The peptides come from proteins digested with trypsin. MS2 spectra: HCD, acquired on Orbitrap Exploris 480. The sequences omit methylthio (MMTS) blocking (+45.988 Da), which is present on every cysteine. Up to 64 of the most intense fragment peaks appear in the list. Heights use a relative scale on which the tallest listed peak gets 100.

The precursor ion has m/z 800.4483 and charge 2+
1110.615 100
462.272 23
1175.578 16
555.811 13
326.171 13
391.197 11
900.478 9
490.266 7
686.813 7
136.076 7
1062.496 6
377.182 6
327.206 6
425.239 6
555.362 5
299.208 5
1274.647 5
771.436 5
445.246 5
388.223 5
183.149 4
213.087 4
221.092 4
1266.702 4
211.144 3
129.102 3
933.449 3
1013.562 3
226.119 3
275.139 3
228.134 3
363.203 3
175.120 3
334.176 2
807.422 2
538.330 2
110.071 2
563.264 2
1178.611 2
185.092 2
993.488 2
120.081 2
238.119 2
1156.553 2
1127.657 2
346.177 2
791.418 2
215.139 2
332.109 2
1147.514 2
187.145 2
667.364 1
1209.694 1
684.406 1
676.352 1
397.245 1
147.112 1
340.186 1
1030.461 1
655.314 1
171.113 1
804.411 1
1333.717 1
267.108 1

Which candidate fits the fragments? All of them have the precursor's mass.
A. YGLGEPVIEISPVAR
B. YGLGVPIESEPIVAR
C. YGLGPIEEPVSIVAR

Option B: YGLGVPIESEPIVAR.

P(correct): 90%
Ions assigned: 136.076: Y immonium, 171.113: internal-GL, 175.120: y1, 183.149: internal-PI-CO, 211.144: internal-PI, 221.092: b2, 228.134: internal-GLG, 334.176: b3, 340.186: internal-PIE, 363.203: a4, 391.197: b4, 462.272: a5, 490.266: b5, 538.330: y5-NH3, 555.362: y5, 555.811: y10(2+), 684.406: y6, 771.436: y7, 900.478: y8, 1013.562: y9, 1110.615: y10, 1209.694: y11, 1266.702: y12
Probable co-eluting peptide: DPLVLEEQLTADEK/2 at m/z 800.41, with 147.112: y1, 213.087: b2, 326.171: b3, 425.239: b4, 563.264: y5, 667.364: b6, 676.352: y6, 804.411: y7, 933.449: y8, 1062.496: y9, 1175.578: y10, 1274.647: y11